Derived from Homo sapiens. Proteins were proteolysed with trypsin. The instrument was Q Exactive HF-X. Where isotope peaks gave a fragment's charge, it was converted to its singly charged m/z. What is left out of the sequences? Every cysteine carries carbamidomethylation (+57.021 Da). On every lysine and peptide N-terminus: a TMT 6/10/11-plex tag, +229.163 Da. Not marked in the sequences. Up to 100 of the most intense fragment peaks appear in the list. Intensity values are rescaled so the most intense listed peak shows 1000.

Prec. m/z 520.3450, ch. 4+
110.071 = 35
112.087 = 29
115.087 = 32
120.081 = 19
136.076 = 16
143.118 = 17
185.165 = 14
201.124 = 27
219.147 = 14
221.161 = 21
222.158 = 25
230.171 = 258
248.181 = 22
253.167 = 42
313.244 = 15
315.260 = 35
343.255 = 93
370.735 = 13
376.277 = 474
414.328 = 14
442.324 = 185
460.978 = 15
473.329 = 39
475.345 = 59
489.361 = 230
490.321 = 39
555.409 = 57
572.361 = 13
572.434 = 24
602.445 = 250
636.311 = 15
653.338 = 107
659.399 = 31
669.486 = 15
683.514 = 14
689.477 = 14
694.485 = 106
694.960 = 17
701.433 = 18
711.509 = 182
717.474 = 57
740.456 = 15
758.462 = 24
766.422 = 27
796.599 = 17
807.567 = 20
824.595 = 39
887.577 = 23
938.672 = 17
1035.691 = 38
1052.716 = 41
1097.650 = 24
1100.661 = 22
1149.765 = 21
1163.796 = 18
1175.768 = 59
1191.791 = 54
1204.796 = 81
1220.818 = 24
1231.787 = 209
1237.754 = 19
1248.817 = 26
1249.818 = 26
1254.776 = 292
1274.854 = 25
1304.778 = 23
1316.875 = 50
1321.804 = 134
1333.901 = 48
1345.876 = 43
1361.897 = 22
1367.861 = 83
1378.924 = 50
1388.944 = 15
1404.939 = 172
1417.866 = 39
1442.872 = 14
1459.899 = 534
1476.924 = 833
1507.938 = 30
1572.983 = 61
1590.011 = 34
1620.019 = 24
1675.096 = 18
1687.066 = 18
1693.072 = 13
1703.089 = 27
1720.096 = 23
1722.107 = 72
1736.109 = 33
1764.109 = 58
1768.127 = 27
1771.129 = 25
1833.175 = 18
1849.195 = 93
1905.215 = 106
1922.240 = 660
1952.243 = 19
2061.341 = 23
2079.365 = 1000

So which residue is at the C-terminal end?
K = lysine.

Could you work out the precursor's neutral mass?
Evaluating 4 × (m/z − 1.00728) gives 2077.351 Da.

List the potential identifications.
1. LVLRIPNRGIDLLK: 99%

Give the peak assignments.
376.277 (y1 +K), 489.361 (y2 +L), 602.445 (y3 +L), 717.474 (y4 +D), 887.577 (y6 +GI), 1254.776 (y9 +PNR), 1367.861 (y10 +I), 1736.109 (y13 +VLR), 343.255 (b1 +L), 442.324 (b2 +V), 555.409 (b3 +L), 711.509 (b4 +R), 824.595 (b5 +I), 1035.691 (b7 +PN), 1191.791 (b8 +R), 1248.817 (b9 +G), 1361.897 (b10 +I), 1476.924 (b11 +D), 1590.011 (b12 +L), 1703.089 (b13 +L), 1237.754 (y9-NH3), 1620.019 (y12-NH3), 694.485 (b4-NH3), 807.567 (b5-NH3), 1231.787 (b9-NH3), 1459.899 (b11-NH3), 1572.983 (b12-NH3), 315.260 (a1), 414.328 (a2), 683.514 (a4), 796.599 (a5), 1163.796 (a8), 1220.818 (a9), 1333.901 (a10), 1675.096 (a13), 653.338 (int PNRGID), 112.087 (immonium R-NH3), 230.171 (intact tag), 1249.818 (b9 M+1)

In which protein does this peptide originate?
Matrin-3 (MATR3, P43243), residues 575 to 588.

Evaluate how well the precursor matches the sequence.
The expected m/z is 520.3449, making the error +0.2 ppm.

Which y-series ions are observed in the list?
y1, y2, y3, y4, y6, y9, y10 and y13.